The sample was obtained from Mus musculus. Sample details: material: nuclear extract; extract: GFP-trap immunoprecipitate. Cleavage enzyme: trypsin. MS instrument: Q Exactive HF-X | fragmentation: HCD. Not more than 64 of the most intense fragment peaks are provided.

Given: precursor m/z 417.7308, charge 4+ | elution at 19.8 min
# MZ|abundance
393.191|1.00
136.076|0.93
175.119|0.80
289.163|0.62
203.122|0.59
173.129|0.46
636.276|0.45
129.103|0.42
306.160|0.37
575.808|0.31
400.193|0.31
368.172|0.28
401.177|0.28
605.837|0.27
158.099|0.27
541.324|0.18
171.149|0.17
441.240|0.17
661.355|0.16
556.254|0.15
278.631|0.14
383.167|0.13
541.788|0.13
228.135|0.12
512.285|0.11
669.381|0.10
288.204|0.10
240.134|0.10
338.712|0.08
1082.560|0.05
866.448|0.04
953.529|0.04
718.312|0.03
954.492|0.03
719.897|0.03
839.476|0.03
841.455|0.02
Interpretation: MVVQKENGLQHTRK
Confidence: probable, 90%
Elemental formula: C70H122N24O21S | Theoretical neutral mass: 1666.8937 Da | Bonds covered: 6 of 13 | From protein: Plakophilin-2 (Pkp2, Q9CQ73) | Taxon: Mus musculus | Precursor neutral mass: 1666.894 Da
Annotated peaks: 129.103 y1-H2O, 203.122 a2, 541.324 y4, 541.788 y9^2+, 605.837 y10^2+, 661.355 y11-NH3^2+, 669.381 y5, 839.476 y7, 953.529 y8, 1082.560 y9